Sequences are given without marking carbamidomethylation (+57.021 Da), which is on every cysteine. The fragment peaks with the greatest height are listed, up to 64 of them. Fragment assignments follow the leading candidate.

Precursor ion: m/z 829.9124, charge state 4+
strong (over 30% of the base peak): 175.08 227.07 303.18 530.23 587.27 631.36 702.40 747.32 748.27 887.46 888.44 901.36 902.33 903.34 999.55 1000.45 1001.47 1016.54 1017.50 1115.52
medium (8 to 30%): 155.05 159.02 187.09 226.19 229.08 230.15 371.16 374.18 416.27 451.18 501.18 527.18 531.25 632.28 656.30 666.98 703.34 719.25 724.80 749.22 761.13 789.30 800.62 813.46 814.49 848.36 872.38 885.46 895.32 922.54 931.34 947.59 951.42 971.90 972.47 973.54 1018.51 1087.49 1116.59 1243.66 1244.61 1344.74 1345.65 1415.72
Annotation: 175.08 [y1] | 303.18 [y2] | 416.27 [y3] | 530.23 [y4] | 631.36 [y5] | 702.40 [y6] | 887.46 [y8] | 1016.54 [y9] | 1115.52 [y10] | 1243.66 [y11] | 1344.74 [y12] | 1415.72 [y13] | 587.27 [b5] | 747.32 [b6] | 374.18 [b6++] | 901.36 [b8] | 451.18 [b8++] | 1000.45 [b9] | 501.18 [b9++] | 1087.49 [b10] | 895.32 [b17++] | 951.42 [b18++] | 972.47 [a9] | 531.25 [y4 M+1] | 632.28 [y5 M+1] | 703.34 [y6 M+1] | 748.27 [b6 M+1] | 888.44 [y8 M+1] | 902.33 [b8 M+1] | 1001.47 [b9 M+1] | 1017.50 [y9 M+1] | 1116.59 [y10 M+1] | 1345.65 [y12 M+1]
Possible identities:
- VREAMCPGVSGEDSSLLLATQVEGQATNLQR - very strong
Monoisotopic mass: 3315.6187 Da
Error: +0.5 ppm
Share of listed intensity explained: 65%
Cleavages seen: 18 of 30
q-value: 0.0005
Protein: Junction plakoglobin (JUP, P14923)
Location: 85-115
Neutral mass: 3315.620 Da
Order not shown by the fragments: V1-M5, P7-G8, G11-L17, G24-Q25

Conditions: The biological source of the sample is Homo sapiens. Pilot clinical proteomics study testing whether proteins measured in residual ThinPrep cervical cytology samples (notably MCM3 and EVPL) can discriminate women with no lesion (NILM), ASC-US and low-grade lesion or worse (≥LSIL). These runs are the label-free DDA shotgun analyses of individual patient ThinPrep samples, measured in monthly batches on two Orbitrap instruments; targeted PRM was used for quantification. Experimental condition: material: cervical cytology cells (ThinPrep liquid-based sample); method: Orbitrap Fusion Lumos, DDA. Protein cleavage by trypsin. Expect fragment mass errors of up to 0.5 m/z.